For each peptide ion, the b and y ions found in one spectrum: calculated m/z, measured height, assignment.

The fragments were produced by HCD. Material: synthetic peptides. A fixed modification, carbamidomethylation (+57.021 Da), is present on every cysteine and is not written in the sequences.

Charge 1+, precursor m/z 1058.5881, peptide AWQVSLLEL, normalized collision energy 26
258.12 18 b2
386.18 100 b3
485.25 62 b4
572.28 23 b5
685.37 58 b6
798.45 84 b7
927.49 39 b8

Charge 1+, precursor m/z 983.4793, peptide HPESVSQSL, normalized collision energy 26
235.12 29 b2
347.19 4 y3
364.16 11 b3
434.22 6 y4
451.19 7 b4
533.29 3 y5
550.26 27 b5
620.33 2 y6
637.29 13 b6
749.37 34 y7
765.35 31 b7
846.42 100 y8
852.38 26 b8

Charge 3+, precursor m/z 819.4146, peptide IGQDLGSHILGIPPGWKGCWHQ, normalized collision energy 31
147.08 7 y1
171.11 2 b2
284.14 7 y2
299.17 3 b3
414.20 3 b4
461.24 2 b9^2+
546.30 8 b11^2+
578.26 12 y9^2+
626.79 100 y10^2+
671.34 2 b7
687.27 8 y5
768.38 3 y13^2+
808.39 10 b8
815.36 5 y6
893.45 6 y15^2+
921.48 11 b9
965.48 3 y17^2+
1034.56 8 b10
1058.46 6 y8
1079.54 3 y19^2+
1091.58 29 b11
1155.52 18 y9
1204.67 35 b12
1252.57 22 y10

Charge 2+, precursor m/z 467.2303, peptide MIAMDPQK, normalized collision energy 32
147.11 6 y1
244.13 2 y4^2+
245.13 19 b2
275.17 4 y2
316.17 6 b3
372.22 100 y3
401.71 1 y7^2+
487.25 11 y4
562.24 1 b5
618.29 11 y5
689.33 92 y6
802.41 17 y7

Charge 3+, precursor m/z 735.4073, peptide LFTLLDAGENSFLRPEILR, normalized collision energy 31
175.12 13 y1
261.16 33 b2
362.21 26 b3
475.29 5 b4
622.86 9 y10^2+
687.38 6 y11^2+
703.40 5 b6
715.89 38 y12^2+
751.41 48 y13^2+
808.92 100 y14^2+
831.46 7 b8
865.47 81 y15^2+
922.01 26 y16^2+
972.53 64 y17^2+

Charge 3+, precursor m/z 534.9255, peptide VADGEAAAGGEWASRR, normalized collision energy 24
171.11 16 b2
175.12 1 y1
286.14 4 b3
338.19 1 y5^2+
343.16 1 b4
431.22 1 y7^2+
459.73 1 y8^2+
472.20 1 b5
495.25 3 y9^2+
530.77 7 y10^2+
543.24 1 b6
566.29 16 y11^2+
614.28 1 b7
630.81 4 y12^2+
659.32 21 y13^2+
685.32 1 b8
716.83 100 y14^2+
752.35 45 y15^2+

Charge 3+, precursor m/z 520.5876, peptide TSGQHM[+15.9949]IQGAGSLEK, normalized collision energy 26
147.11 6 y1
189.09 35 b2
256.12 1 b5^2+
267.15 1 y5^2+
276.16 5 y2
302.67 2 y6^2+
329.63 6 b6^2+
331.18 1 y7^2+
374.17 1 b4
386.18 8 b7^2+
389.24 3 y3
450.21 16 b8^2+
451.75 1 y9^2+
476.27 3 y4
478.72 5 b9^2+
511.23 3 b5
514.23 2 b10^2+
525.27 2 y10^2+
533.29 24 y5
542.75 1 b11^2+
586.26 1 b12^2+
593.80 22 y11^2+
604.33 12 y6
657.83 2 y12^2+
658.26 7 b6
661.35 97 y7
686.34 100 y13^2+
729.85 55 y14^2+
771.35 15 b7
789.41 17 y8
899.40 1 b8
902.49 5 y9
956.43 1 b9
1049.53 2 y10
1171.52 1 b12
1186.59 1 y11

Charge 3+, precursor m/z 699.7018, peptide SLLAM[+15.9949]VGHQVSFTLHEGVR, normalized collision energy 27
201.12 74 b2
299.16 13 y5^2+
314.21 33 b3
331.21 13 y3
355.70 8 y6^2+
385.24 10 b4
406.22 11 y7^2+
460.25 18 y4
477.25 6 b9^2+
479.76 7 y8^2+
523.27 12 y9^2+
526.78 2 b10^2+
532.28 7 b5
570.30 7 b11^2+
572.81 5 y10^2+
597.31 41 y5
631.35 5 b6
636.84 7 y11^2+
688.37 3 b7
694.36 27 b13^2+
705.37 21 y12^2+
710.39 22 y6
733.88 62 y13^2+
783.41 37 y14^2+
811.44 22 y7
819.43 5 b15^2+
825.43 12 b8
856.93 49 y15^2+
883.95 9 b16^2+
892.45 100 y16^2+
948.99 94 y17^2+
953.49 5 b9
958.51 14 y8
961.99 5 b18^2+
1045.54 23 y9
1052.56 9 b10
1139.59 5 b11
1144.61 7 y10
1272.67 4 y11
1286.66 4 b12

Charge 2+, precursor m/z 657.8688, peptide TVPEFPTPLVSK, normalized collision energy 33
147.11 8 y1
201.12 15 b2
234.14 19 y2
333.21 7 y3
371.23 10 y7^2+
444.76 9 y8^2+
543.35 45 y5
557.81 35 y10^2+
644.40 10 y6
741.45 100 y7
888.52 76 y8
1017.56 19 y9
1114.61 25 y10

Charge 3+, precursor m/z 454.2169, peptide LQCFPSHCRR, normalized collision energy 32
166.11 2 y2^2+
175.12 31 y1
242.15 9 b2
314.66 3 y4^2+
331.22 3 y2
358.17 2 y5^2+
406.70 34 y6^2+
480.24 23 y7^2+
491.25 2 y3
560.25 100 y8^2+
624.28 36 y9^2+
812.39 4 y6